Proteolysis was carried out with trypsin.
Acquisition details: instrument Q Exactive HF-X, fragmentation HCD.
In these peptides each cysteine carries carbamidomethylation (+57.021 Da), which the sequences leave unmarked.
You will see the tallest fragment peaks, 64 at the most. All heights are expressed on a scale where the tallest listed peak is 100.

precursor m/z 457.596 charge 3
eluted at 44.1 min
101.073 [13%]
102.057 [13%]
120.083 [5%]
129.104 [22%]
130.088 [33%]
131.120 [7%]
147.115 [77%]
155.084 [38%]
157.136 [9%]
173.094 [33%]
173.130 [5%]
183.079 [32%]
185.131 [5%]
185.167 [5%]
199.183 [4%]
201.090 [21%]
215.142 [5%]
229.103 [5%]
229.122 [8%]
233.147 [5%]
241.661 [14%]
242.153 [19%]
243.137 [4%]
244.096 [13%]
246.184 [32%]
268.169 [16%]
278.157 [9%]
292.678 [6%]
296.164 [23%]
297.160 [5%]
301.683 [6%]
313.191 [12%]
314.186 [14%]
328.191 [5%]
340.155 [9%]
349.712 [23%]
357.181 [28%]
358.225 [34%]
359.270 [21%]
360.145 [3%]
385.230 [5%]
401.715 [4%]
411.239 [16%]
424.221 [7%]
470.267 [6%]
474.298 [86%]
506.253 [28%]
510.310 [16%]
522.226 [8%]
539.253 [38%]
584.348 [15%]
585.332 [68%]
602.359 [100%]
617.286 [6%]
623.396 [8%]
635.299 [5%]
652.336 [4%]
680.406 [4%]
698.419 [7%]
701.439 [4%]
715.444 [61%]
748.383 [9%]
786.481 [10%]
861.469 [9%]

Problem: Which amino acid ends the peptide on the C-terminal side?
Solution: Lysine, symbol K.

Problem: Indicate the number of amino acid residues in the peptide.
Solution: It contains 12 residues.

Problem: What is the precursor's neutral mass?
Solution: From (m/z − 1.00728) × 3 we get 1369.766 Da.

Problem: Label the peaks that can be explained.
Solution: 147.115 is y1, 130.088 is y1-NH3, 506.253 is y4, 129.104 is y1-H2O, 411.239 is b4, 510.310 is b5, 314.186 is b3, 102.057 is imm E, 748.383 is y6, 861.469 is y7, 278.157 is y2, 623.396 is b6, 617.286 is y5-H2O, 635.299 is y5, 297.160 is b3-NH3, 360.145 is internal-PMM

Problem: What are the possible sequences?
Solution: KANPVILEPMMK
ID confidence: 99%
Further peaks fit a co-eluting peptide: EALQDLVK (2+, m/z 458.27): 201.090 is b2, 246.184 is y2, 359.270 is y3, 474.298 is y4, 602.359 is y5, 715.444 is y6, 786.481 is y7